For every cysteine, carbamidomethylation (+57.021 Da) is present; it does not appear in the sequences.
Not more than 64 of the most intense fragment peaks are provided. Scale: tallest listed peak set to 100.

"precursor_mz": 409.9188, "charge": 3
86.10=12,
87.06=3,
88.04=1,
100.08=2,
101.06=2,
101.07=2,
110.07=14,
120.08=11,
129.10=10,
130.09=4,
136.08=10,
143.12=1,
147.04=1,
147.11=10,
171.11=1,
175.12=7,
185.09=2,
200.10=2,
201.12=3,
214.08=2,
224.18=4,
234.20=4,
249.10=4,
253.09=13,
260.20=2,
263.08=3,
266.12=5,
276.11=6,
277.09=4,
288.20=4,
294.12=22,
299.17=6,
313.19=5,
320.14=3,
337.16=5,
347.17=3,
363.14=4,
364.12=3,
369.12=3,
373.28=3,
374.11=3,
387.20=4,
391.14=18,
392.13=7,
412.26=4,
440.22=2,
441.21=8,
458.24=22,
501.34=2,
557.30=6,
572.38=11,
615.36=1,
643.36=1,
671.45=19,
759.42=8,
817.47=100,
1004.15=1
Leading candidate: KGSNAVVAQLIK, confident, 99%
Chemical formula: C54H98N16O16 | Mass error: -0.1 ppm | Backbone bonds with an ion: 8 of 11 | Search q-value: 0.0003 | Species: Flavobacterium johnsoniae | Neutral mass: 1226.735 Da | Order not fixed by the main ion series: K1-N4
Peak identities:
  86.10 immonium L/I
  87.06 immonium N
  101.07 immonium Q
  129.10 y(1)-H2O
  130.09 y(1)-NH3
  147.11 y(1)
  260.20 y(2)
  299.17 int(VAQ)
  313.19 int(AQL)
  373.28 y(3)
  387.20 b(4)
  412.26 int(VAQL)
  440.22 b(5)-H2O
  441.21 b(5)-NH3
  458.24 b(5)
  501.34 y(4)
  557.30 b(6)
  572.38 y(5)
  671.45 y(6)

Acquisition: Sample origin: Flavobacterium johnsoniae. Conditions of this sample: strain: CJ1827 (streptomycin-resistant derivative of ATCC 17061); material: cell lysate; medium: Casitone Yeast Extract (CYE); extract: anti-GFP co-immunoprecipitation after DSSO cross-linking. The protein sample was treated with trypsin for digestion. Tandem mass spectra were obtained on Q Exactive Plus. The peak lists were processed by MaxQuant, which moves fragments of known charge to their 1+ m/z.